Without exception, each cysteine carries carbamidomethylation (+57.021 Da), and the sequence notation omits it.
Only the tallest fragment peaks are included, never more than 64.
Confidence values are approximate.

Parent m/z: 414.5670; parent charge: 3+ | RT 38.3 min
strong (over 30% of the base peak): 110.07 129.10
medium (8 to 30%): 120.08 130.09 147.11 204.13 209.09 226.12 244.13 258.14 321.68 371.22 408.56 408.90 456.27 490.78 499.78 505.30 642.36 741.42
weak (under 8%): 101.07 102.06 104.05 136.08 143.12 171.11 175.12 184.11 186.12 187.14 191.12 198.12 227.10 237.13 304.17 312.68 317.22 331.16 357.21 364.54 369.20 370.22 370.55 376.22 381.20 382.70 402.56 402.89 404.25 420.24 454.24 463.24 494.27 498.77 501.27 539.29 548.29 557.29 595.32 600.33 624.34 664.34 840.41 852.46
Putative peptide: DKSGIVHTSIGK
Confidence: high, 99%
Modified residues: none; Molecular formula: C53H92N16O18; Precursor mass error: +1.3 ppm; Bond coverage: 10 of 11; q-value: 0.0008; Specificity: one end was not made by the enzyme; Residues whose order the peaks leave open: G4-I5
Identified fragments: 110.07 = H immonium, 129.10 = y1-H2O, 130.09 = y1-NH3, 143.12 = GI-CO internal, 147.11 = y1, 171.11 = GI internal, 186.12 = y2-H2O, 204.13 = y2, 226.12 = b2-H2O, 227.10 = b2-NH3, 237.13 = VH internal, 244.13 = b2, 258.14 = SGI internal, 312.68 = y6-H2O 2+, 317.22 = y3, 321.68 = y6 2+, 331.16 = b3, 357.21 = SGIV internal, 369.20 = b7 2+, 371.22 = y7 2+, 376.22 = y11 3+, 404.25 = y4, 408.56 = prec-H2O 3+, 408.90 = prec-NH3 3+, 454.24 = b9-H2O 2+, 456.27 = y9 2+, 463.24 = b9 2+, 490.78 = y10-H2O 2+, 499.78 = y10 2+, 501.27 = b5, 505.30 = y5, 539.29 = b11-H2O 2+, 548.29 = b11 2+, 600.33 = b6, 624.34 = y6-H2O, 642.36 = y6, 741.42 = y7

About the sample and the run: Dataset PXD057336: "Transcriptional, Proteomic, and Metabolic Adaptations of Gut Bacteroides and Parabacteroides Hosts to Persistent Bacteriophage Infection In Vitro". The proteins were cleaved with trypsin. The instrument in this experiment was Orbitrap Exploris 480; ions were fragmented by HCD.